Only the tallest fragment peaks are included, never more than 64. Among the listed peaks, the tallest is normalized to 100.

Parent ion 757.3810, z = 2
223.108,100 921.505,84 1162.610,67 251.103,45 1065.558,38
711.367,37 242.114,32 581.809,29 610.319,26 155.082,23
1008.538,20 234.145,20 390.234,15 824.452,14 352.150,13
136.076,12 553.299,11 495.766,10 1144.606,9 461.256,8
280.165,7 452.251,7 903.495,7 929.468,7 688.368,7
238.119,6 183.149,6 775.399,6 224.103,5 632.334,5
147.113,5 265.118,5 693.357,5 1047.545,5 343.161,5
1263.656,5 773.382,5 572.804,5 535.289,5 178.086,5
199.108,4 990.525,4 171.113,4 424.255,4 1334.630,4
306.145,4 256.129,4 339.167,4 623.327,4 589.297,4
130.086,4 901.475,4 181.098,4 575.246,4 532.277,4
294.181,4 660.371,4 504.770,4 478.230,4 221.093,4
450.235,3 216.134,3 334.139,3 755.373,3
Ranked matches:
- SYTPGSPLTGYGVSK (confidence 99%)
Modified residues: none
Chemical formula: C68H104N16O23
Precursor mass error: +0.9 ppm
Explained intensity: 91%
Bond coverage: 12 of 14
Source protein: NADP-dependent oxidoreductase P2 (KK1_044241, A0A151QWL9)
Taxon: Cajanus cajan
Residues the ladder does not order: S1-Y2, G12-V13
Peak labels: 130.086: y1-NH3, 136.076: imm Y, 147.113: y1, 155.082: internal PG, 171.113: internal TP-CO, 181.098: internal TP-H2O, 199.108: internal TP, 216.134: y2-H2O, 221.093: internal GY, 223.108: a2, 224.103: internal PGS-H2O, 234.145: y2, 238.119: internal TPG-H2O, 242.114: internal PGS, 251.103: b2, 256.129: internal TPG, 265.118: internal YT, 334.139: b3-H2O, 339.167: internal PGSP, 343.161: internal TPGS, 352.150: b3, 390.234: y4, 452.251: y9-H2O^2, 461.256: y9^2, 495.766: y10-H2O^2, 504.770: y10^2, 532.277: internal PLTGY, 535.289: y5-H2O, 553.299: y5, 572.804: y12-H2O^2, 575.246: b6-H2O, 581.809: y12^2, 589.297: internal PLTGYG, 610.319: y6, 623.327: y13-H2O^2, 632.334: y13^2, 693.357: y7-H2O, 711.367: y7, 824.452: y8, 903.495: y9-H2O, 921.505: y9, 990.525: y10-H2O, 1008.538: y10, 1047.545: y11-H2O, 1065.558: y11, 1144.606: y12-H2O, 1162.610: y12, 1263.656: y13

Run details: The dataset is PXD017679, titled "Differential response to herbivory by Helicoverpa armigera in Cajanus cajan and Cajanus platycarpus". Sample origin: Cajanus cajan. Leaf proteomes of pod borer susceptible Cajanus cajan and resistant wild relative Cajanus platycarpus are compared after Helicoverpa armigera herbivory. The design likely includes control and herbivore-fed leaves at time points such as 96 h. Recorded for this sample: material: leaf. Proteins were cut into peptides with trypsin. Measurements were performed with Q Exactive HF as the instrument.